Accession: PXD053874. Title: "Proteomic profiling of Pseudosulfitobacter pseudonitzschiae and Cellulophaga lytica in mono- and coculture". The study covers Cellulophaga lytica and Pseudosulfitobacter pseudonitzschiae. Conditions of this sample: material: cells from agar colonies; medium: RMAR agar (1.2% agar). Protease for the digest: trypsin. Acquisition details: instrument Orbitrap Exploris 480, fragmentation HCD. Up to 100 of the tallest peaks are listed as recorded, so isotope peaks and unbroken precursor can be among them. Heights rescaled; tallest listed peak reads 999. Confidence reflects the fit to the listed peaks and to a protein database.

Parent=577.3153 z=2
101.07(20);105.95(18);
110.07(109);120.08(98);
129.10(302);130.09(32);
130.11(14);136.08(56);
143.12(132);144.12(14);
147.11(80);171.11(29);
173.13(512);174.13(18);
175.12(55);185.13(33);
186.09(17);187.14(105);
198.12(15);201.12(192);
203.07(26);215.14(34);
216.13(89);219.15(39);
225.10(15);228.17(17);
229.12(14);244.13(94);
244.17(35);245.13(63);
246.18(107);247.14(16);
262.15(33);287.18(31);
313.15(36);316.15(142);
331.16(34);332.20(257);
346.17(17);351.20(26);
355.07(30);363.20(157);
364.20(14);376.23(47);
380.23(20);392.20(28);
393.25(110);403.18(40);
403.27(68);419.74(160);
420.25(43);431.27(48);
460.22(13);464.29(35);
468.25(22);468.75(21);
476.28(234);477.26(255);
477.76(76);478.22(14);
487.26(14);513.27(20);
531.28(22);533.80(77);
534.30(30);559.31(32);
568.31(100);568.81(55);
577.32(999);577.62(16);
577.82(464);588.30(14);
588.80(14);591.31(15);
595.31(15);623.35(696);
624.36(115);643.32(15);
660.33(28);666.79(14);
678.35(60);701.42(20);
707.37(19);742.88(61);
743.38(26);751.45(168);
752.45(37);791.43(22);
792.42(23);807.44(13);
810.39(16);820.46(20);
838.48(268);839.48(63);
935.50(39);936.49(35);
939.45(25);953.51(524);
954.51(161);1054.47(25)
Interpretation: SLDSKFITSR [0.99]
Theoretical neutral mass: 1152.6139 Da | Matched intensity: 72% | Cleavages seen: 9 of 9 | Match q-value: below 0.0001 | From protein: Large ribosomal subunit protein uL16 (rplP, F0REZ9) | Organism: Cellulophaga lytica | Residues whose order the peaks leave open: none
Peak identities:
y1 175.12
y2 262.15
y3 363.20
y4 476.28
y5 623.35
y6 751.45
y6 2+ 376.23
y7 838.48
y7 2+ 419.74
y8 953.51
y8 2+ 477.26
y9 2+ 533.80
b2 201.12
b3 316.15
b4 403.18
b5 531.28
b6 678.35
b7 791.43
y3-NH3 346.17
y7-H2O 820.46
y8-H2O 935.50
y8-H2O 2+ 468.25
b5-H2O 513.27
b6-NH3 2+ 331.16
a2 173.13
precursor-H2O 2+ 568.31
precursor 2+ 577.32
IT-CO internal 187.14
SK-H2O internal 198.12
DS internal 203.07
IT internal 215.14
SK internal 216.13
LD internal 229.12
imm F 120.08
a2 isotope 174.13
y3 isotope 364.20
y7 2+ isotope 420.25
y8 2+ isotope 477.76
y9 2+ isotope 534.30
precursor-H2O 2+ isotope 568.81
precursor 2+ isotope 577.82
y5 isotope 624.36
y6 isotope 752.45
y7 isotope 839.48
y8 isotope 954.51